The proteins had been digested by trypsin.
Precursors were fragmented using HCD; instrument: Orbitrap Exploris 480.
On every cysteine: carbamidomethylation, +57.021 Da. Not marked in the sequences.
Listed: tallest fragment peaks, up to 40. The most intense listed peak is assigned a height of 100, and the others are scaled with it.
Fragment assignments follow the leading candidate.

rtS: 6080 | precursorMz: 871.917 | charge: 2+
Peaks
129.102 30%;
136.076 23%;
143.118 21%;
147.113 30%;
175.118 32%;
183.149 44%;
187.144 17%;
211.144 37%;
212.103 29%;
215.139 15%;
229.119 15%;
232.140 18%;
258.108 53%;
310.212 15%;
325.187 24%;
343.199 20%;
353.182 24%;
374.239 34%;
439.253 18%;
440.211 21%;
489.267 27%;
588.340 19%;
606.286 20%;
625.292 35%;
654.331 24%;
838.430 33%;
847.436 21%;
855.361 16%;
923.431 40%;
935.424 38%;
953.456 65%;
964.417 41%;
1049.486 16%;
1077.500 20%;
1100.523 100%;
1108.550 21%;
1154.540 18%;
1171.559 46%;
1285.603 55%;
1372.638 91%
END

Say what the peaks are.
129.10 [y1-H2O]; 136.08 [Y immonium]; 147.11 [y1]; 258.11 [b3]; 353.18 [b4-H2O]; 374.24 [y4]; 440.21 [b5-H2O]; 489.27 [y5]; 588.34 [y6]; 625.29 [b7-H2O]; 838.43 [y8]; 953.46 [y9]; 1100.52 [y10]; 1154.54 [y11-NH3]; 1171.56 [y11]; 1285.60 [y12]; 1372.64 [y13]

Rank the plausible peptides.
EAGLSNAFDSYVDGAVK [99%]